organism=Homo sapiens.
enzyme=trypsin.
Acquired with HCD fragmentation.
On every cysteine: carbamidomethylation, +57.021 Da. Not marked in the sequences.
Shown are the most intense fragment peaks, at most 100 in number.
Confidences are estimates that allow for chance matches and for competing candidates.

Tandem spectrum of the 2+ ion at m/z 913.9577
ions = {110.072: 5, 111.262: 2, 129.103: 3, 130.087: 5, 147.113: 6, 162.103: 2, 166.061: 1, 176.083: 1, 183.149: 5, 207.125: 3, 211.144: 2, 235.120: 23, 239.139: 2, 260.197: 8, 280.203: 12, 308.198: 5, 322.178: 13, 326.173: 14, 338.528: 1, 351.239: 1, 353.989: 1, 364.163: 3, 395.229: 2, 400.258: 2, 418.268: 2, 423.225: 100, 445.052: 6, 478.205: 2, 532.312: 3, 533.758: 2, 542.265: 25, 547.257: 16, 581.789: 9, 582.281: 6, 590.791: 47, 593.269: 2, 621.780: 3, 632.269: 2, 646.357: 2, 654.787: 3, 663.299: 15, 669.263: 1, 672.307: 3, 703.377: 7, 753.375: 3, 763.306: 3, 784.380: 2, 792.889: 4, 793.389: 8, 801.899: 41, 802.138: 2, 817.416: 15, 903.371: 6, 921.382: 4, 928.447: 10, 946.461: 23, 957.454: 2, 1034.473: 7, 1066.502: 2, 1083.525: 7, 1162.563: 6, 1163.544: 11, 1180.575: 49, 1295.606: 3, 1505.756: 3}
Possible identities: {"[Gln->pyro-Glu]-QIPPLDPHENGNNGTIK": "near certain, 99%"}
Modifications: cyclisation to pyroglutamate on the N-terminus
Cleavages seen: 13 of 16
Protein: Ras-related protein Rab-31 (RAB31, Q13636)
Protein positions: 166-182
Taxon: Homo sapiens
Neutral mass: 1825.901 Da
Fragment ions:
110.072 imm. H
129.103 y1-18
130.087 y1-17
147.113 y1
183.149 IP-28 internal
207.125 PH-28 internal
211.144 IP internal
235.120 PH internal
260.197 y2
308.198 IPP internal
322.178 b3
326.173 PLD internal
364.163 PHE internal
400.258 y4-18
418.268 y4
423.225 PPLD internal
478.205 PHEN internal
532.312 b5
533.758 y10-17(2+)
542.265 y10(2+)
581.789 y11-18(2+)
582.281 b11-18(2+)
590.791 y11(2+)
646.357 y6
703.377 y7
753.375 y14(2+)
792.889 y15-18(2+)
793.389 y15-17(2+)
801.899 y15(2+)
817.416 y8
928.447 y9-18
946.461 y9
1066.502 y10-17
1083.525 y10
1162.563 y11-18
1163.544 b11-18
1180.575 y11
1295.606 b12
1505.756 y14